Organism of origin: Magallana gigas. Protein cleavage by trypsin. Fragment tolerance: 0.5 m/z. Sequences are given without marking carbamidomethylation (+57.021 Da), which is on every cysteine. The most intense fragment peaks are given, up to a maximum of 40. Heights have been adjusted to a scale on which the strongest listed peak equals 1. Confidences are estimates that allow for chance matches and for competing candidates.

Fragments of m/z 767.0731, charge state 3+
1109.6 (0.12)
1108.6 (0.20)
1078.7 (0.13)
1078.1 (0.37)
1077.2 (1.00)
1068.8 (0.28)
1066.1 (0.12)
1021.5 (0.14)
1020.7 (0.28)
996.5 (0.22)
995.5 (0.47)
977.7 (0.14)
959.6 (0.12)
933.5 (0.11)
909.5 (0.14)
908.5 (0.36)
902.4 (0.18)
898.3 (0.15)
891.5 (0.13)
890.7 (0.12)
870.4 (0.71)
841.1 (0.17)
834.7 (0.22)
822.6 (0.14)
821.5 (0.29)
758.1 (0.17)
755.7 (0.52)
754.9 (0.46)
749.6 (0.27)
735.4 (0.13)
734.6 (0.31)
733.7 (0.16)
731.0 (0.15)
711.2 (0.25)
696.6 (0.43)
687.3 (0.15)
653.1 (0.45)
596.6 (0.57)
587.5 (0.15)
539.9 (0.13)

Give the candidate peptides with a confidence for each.
SIAVHPTQPFILSSSDDMLIK
Probability correct: 0.99

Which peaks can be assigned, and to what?
  539.9 b10++
  587.5 b6-H2O or b11-H2O++
  596.6 b11++
  653.1 b12++
  696.6 b13++
  731.0 b14-H2O++
  733.7 y13++
  734.6 y6
  735.4 y6 13C
  821.5 y7
  822.6 y7 13C
  834.7 b8
  841.1 b16++
  891.5 y8-NH3
  908.5 y8
  909.5 y8 13C
  995.5 y9
  996.5 y9 13C
  1020.7 b19++
  1077.2 b20++
  1078.7 b10
  1108.6 y10
  1109.6 y10 13C

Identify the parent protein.
Coatomer subunit beta' (A0A8W8KG05), residues 104 to 124 (shared; other genes: 2).

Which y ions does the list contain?
y6, y7, y8, y9, y10 and y13.

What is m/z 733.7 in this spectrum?
m/z 733.7, ion y13++, the last 13 residues (PFILSSSDDMLIK), charge 2+.

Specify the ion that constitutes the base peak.
mz=1077.2; ion=b20++; description=the first 20 residues (SIAVHPTQPFILSSSDDMLI), charge 2+